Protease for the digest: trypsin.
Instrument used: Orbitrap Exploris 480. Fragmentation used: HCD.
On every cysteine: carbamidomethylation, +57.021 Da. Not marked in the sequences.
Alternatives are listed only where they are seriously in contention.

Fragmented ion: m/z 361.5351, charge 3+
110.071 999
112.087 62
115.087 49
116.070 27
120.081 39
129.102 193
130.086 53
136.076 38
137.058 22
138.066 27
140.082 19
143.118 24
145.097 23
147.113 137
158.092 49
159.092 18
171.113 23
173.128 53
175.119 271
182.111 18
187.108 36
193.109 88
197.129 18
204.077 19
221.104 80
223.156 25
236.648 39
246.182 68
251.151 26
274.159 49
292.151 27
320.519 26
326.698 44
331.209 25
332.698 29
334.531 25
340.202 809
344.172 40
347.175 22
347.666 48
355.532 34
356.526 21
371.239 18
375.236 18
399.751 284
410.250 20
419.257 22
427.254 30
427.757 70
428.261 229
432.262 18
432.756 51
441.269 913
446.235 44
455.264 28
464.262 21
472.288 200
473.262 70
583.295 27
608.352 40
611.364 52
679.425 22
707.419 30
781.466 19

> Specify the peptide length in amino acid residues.
Residue count: 9.

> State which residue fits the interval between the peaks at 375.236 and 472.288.
Between the peaks lies a gap of 97.052, matching proline (P), for which the residue mass is 97.053.

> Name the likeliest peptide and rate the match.
HM[Oxidation]GIRPTVR - very high, 99%

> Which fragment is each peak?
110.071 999 immonium H
112.087 62 immonium R-NH3
115.087 49 ?
116.070 27 ?
120.081 39 ?
129.102 193 ?
130.086 53 ?
136.076 38 ?
137.058 22 ?
138.066 27 ?
140.082 19 ?
143.118 24 ?
145.097 23 ?
147.113 137 ?
158.092 49 y1-NH3
159.092 18 ?
171.113 23 ?
173.128 53 ?
175.119 271 y1
182.111 18 ?
187.108 36 ?
193.109 88 ?
197.129 18 ?
204.077 19 ?
221.104 80 b2-CH4SO
223.156 25 ?
236.648 39 y4^2
246.182 68 ?
251.151 26 ?
274.159 49 ?
292.151 27 ?
320.519 26 ?
326.698 44 ?
331.209 25 ?
332.698 29 ?
334.531 25 ?
340.202 809 p-CH4SO^3
344.172 40 ?
347.175 22 ?
347.666 48 ?
355.532 34 p-H2O^3
356.526 21 ?
371.239 18 y6^2
375.236 18 y3
399.751 284 y7^2
410.250 20 ?
419.257 22 ?
427.254 30 ?
427.757 70 ?
428.261 229 ?
432.262 18 ?
432.756 51 ?
441.269 913 ?
446.235 44 ?
455.264 28 y4-NH3
464.262 21 y8-H2O^2
472.288 200 y4
473.262 70 ?
583.295 27 ?
608.352 40 ?
611.364 52 y5-NH3
679.425 22 ?
707.419 30 ?
781.466 19 y7-NH3

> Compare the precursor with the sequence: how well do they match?
Compared with the calculated m/z (361.5344), the error amounts to +1.8 ppm.